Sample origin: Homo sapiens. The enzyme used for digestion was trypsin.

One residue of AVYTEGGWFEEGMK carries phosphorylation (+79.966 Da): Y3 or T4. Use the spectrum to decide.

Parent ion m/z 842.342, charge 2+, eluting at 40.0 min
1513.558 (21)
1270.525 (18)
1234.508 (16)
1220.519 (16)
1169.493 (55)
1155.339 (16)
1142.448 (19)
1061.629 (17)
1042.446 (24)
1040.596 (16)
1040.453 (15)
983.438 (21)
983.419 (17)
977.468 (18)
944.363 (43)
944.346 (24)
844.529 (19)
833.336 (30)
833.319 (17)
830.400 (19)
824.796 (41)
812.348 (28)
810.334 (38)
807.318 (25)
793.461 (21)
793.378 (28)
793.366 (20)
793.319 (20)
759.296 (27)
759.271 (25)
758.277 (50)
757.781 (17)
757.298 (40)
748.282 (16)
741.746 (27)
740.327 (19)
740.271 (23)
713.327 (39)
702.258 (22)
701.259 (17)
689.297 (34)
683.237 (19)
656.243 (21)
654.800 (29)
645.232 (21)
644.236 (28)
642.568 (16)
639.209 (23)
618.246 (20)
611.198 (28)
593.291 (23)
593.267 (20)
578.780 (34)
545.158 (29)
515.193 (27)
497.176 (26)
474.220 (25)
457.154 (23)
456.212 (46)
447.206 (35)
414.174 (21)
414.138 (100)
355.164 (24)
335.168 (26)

Evidence: b3 at 414.138 and y11 at 1270.525. Fits Y3. Does not fit T4. The site is Y3, that is, AVY(+79.97)TEGGWFEEGMK.

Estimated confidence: 99%
Marked peaks:
m/z 414.138: b3
m/z 497.176: b4-H2O
m/z 515.193: b4
m/z 593.267: y5
m/z 644.236: b5
m/z 683.237: b6-H2O
m/z 701.259: b6
m/z 740.271: b7-H2O
m/z 740.327: y6
m/z 748.282: y12-H2O²⁺
m/z 757.298: y12²⁺
m/z 758.277: b7
m/z 793.366: precursor-H3PO4²⁺
m/z 833.336: precursor-H2O²⁺
m/z 944.363: b8
m/z 983.438: y8
m/z 1040.453: y9
m/z 1169.493: y10
m/z 1270.525: y11
m/z 1513.558: y12